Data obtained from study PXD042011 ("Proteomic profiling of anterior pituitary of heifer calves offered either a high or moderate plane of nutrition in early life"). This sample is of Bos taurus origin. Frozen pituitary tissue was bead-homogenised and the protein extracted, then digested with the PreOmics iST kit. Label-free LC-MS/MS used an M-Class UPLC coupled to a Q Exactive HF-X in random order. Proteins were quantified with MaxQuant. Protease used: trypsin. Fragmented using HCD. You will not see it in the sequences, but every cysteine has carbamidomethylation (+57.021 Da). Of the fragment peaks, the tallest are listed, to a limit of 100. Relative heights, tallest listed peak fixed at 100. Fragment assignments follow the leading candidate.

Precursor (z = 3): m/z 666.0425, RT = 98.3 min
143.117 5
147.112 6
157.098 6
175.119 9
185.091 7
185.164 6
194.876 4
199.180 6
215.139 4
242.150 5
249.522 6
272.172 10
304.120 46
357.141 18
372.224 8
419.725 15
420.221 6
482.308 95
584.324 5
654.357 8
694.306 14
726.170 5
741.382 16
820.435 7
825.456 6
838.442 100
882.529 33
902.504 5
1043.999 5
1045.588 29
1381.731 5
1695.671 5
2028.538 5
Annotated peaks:
157.098,int(PS-CO)
175.119,y1
185.091,int(PS)
272.172,y2
357.141,int(PSGD)
419.725,y8²⁺
482.308,y4
654.357,y6
741.382,y7
820.435,y8-H2O
838.442,y8
882.529,b8
902.504,b17-H2O²⁺
1045.588,b9
Peptide: VKLEDLLAYLPSGDPLPR - 0.90
Modified residues: none; Formula: C92H150N22O27; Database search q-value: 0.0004; Organism: Bos taurus; Neutral mass: 1995.106 Da; Residues the ladder does not order: V1-A8, G13-D14, P15-L16